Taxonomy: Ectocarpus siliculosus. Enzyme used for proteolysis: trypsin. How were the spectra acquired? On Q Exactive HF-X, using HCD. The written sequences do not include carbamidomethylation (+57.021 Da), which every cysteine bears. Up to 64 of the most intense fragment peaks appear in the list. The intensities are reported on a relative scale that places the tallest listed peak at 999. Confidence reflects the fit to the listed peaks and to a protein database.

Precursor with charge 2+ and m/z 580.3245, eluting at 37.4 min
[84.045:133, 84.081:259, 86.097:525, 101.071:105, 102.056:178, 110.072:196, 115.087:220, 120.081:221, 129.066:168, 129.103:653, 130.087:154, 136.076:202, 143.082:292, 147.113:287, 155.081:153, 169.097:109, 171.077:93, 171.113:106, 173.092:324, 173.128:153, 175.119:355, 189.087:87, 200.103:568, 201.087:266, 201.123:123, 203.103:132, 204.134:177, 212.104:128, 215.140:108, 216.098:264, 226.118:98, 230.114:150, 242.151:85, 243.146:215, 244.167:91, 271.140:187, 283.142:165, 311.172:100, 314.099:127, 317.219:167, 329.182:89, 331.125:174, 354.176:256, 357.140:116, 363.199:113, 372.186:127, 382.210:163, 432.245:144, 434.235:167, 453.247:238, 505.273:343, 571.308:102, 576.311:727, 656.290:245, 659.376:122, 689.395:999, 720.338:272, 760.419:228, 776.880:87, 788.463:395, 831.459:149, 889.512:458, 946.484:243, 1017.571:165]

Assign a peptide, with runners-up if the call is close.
{"AAGATVIAAASTR": "99%"}

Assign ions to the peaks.
  689.395 y7
  576.311 y6
  200.103 b3
  86.097 immonium L/I
  889.512 y9
  788.463 y8
  175.119 y1
  505.273 y5
  173.092 int AT
  143.082 b2
  354.176 b5-H2O
  453.247 b6-H2O
  115.087 a2
  243.146 a4
  271.140 b4
  129.066 int AG
  434.235 y4
  1017.571 y11
  173.128 int TV-CO
  155.081 int AT-H2O
  230.114 int GAT
  212.104 int GAT-H2O
  372.186 b5
  201.123 int TV
  363.199 y3
  101.071 int AG-CO
  171.077 int ST-H2O
  329.182 int GATV
  189.087 int ST
Apparently also in the isolation window: TNDATNLDLGK, 2+, precursor 581.29. Ions: y1 147.113, y2 204.134, b2 216.098, y3 317.219, b3 331.125, y4 432.245, y6 659.376, y7 760.419, y8 831.459, y9 946.484